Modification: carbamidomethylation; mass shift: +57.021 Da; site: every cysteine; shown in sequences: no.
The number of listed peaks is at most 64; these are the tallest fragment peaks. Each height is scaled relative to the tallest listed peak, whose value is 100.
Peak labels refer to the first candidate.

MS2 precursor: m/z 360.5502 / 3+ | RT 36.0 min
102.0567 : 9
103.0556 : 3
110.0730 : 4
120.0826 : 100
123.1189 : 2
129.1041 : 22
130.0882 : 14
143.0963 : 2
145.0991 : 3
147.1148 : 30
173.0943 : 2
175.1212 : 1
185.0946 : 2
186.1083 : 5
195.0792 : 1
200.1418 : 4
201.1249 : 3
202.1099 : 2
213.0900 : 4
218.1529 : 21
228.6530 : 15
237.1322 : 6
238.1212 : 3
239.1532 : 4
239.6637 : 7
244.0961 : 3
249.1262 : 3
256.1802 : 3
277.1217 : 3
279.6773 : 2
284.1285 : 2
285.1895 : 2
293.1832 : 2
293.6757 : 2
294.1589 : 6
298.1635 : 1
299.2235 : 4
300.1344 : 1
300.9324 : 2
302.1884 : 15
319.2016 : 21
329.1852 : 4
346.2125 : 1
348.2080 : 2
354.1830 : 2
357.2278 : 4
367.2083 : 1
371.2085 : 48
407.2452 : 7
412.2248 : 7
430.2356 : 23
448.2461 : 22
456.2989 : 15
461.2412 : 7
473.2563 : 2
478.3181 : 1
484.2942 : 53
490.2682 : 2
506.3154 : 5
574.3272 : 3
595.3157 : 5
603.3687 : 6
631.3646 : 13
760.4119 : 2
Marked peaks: y1 (147.1148), a2 (129.1041), y2 (218.1529), y1-17 (130.0882), y4 (461.2412), b4 (407.2452), b3 (294.1589), b5 (506.3154), y3-17 (329.1852), y2-18 (200.1418), immonium H (110.0730), y5 (574.3272), y2-17 (201.1249), a5 (478.3181), y3 (346.2125)
Sequence: GVHLVIDQAK
Certainty: 0.99
PTMs: none
Molecular formula: C48H82N14O14
Calculated mass: 1078.6135 Da
Precursor mass error: +14.1 ppm
Backbone bonds with an ion: 7 of 9
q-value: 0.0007
Measured neutral mass: 1078.629 Da
Probably mixed in: VRDLFETAK (3+, m/z 360.21): b2 (256.1802), y3 (319.2016), b3 (371.2085), y4 (448.2461), b4 (484.2942), y5 (595.3157), b5 (631.3646), b6 (760.4119)

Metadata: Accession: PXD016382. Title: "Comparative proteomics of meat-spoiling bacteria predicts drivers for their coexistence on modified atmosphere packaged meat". Sample details: material: bacterial cells; medium: meat simulation medium; time: exponential growth phase. Protease used: trypsin. Tandem mass spectra were obtained on Q Exactive HF-X by means of HCD fragmentation.